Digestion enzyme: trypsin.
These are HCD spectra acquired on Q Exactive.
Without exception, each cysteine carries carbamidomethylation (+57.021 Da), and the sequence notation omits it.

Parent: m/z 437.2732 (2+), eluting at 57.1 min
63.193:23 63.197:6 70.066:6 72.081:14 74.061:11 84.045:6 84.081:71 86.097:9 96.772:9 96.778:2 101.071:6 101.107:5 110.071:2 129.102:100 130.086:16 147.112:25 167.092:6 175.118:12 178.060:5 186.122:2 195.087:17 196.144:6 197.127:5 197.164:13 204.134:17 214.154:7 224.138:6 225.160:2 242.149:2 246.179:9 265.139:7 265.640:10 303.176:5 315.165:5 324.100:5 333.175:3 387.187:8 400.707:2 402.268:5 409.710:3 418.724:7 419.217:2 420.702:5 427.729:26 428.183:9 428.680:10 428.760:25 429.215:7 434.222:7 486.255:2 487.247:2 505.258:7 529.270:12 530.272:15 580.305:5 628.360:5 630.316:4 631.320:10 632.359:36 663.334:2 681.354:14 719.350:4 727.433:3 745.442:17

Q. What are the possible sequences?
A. KITEGVVK
Est. probability: 98%

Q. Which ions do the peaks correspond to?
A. 72.081 immonium V | 74.061 immonium T | 84.045 immonium E-H2O | 84.081 immonium K-NH3 | 86.097 immonium L/I | 101.107 a1 | 129.102 y1-H2O | 130.086 y1-NH3 | 147.112 y1 | 225.160 b2-NH3 | 246.179 y2 | 387.187 TEGV internal | 402.268 y4 | 428.760 precursor-NH3++ | 628.360 b6 | 632.359 y6 | 727.433 b7 | 745.442 y7

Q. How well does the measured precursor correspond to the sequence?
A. A theoretical m/z of 437.2738 puts the error at -1.5 ppm.